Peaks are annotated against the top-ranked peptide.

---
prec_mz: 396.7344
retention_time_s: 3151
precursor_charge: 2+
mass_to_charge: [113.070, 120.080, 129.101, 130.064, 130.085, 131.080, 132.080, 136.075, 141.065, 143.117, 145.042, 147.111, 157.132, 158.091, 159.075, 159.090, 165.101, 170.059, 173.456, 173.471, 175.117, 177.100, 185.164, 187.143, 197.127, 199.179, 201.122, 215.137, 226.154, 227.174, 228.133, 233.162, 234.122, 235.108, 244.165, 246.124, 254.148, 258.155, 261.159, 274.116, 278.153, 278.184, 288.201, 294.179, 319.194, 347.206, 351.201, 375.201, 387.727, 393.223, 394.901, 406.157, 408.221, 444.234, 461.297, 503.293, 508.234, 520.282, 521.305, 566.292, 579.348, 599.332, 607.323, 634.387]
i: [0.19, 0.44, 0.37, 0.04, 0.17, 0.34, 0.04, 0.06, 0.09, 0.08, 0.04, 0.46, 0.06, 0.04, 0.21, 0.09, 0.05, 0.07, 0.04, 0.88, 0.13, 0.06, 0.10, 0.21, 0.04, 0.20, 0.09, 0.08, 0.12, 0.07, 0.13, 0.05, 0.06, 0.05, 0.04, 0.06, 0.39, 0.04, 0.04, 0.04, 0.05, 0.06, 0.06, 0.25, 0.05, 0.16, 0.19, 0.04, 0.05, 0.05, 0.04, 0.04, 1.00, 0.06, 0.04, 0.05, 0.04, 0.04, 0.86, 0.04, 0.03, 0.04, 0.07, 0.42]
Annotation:
- 120.080: imm. F
- 129.101: y(1)-H2O
- 130.085: y(1)-NH3
- 131.080: a(2)
- 141.065: b(2)-H2O
- 147.111: y(1)
- 159.075: b(2)
- 187.143: int. TL-CO
- 197.127: int. TL-H2O
- 199.179: int. LL-CO
- 215.137: int. TL
- 227.174: int. LL
- 228.133: int. LGG
- 244.165: a(3)
- 254.148: b(3)-H2O
- 261.159: y(5)^2+
- 294.179: y(2)
- 351.201: y(3)
- 375.201: int. LGGF
- 387.727: prec-H2O^2+
- 408.221: y(4)
- 521.305: y(5)
- 634.387: y(6)
Peptide matches: {"GTLLGGFK": "near certain"}
Bonds covered: 6 of 7 | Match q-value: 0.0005 | Protein: Alcohol dehydrogenase 1-like protein (ROHU_028014, A0A498M4S7) | Taxon: Labeo rohita

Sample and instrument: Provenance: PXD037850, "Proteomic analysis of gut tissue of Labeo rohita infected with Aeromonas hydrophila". Species sampled: Labeo rohita. Sample details: material: intestine tissue; treatment: vehicle (PBS injection); time: 48 hours post infection. The protease used was trypsin. Instrument: Orbitrap Fusion; fragmentation: HCD.